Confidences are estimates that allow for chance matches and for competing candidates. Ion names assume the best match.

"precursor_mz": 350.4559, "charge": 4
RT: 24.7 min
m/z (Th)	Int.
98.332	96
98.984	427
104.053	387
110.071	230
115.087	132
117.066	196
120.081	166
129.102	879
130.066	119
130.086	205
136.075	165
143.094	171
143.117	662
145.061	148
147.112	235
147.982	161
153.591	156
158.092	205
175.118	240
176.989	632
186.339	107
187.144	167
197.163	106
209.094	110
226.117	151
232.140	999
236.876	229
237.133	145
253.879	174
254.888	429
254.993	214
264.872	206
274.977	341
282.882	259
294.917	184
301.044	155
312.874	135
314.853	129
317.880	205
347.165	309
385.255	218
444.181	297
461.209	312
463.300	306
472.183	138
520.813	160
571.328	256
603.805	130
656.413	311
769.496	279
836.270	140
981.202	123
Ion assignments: 117.07 a2, 129.10 y1-H2O, 130.09 y1-NH3, 145.06 b2, 147.11 y1, 385.26 y6^2, 463.30 y8^2, 520.81 y9^2, 656.41 y5, 769.50 y6
Proposed sequence: SGITDGVLKRPQK, almost certain
Formula: C60H107N19O19
Monoisotopic mass: 1397.7991 Da
Precursor error: -3.3 ppm
Share of listed intensity explained: 23%
Source protein: Peptidyl-prolyl cis-trans isomerase (fkpA, A0A0K2GB55)
Organism: Nitrospira moscoviensis
Residues whose order the peaks leave open: S1-G2, I3-T4, G6-V7, K9-Q12

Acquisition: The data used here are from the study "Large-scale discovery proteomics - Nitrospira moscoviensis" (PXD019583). Sample species: Nitrospira moscoviensis. Recorded for this sample: run type: fraction series; strain: M-1; genome: NZ_CP011801.1; material: cells; medium: NOB mineral salts medium with nitrite; setting: membrane bioreactor, steady state; extract: soluble protein fraction, high pH reversed-phase fractionated; fraction: high pH fraction 4. Protease used: trypsin. Tandem mass spectra were obtained on Q Exactive.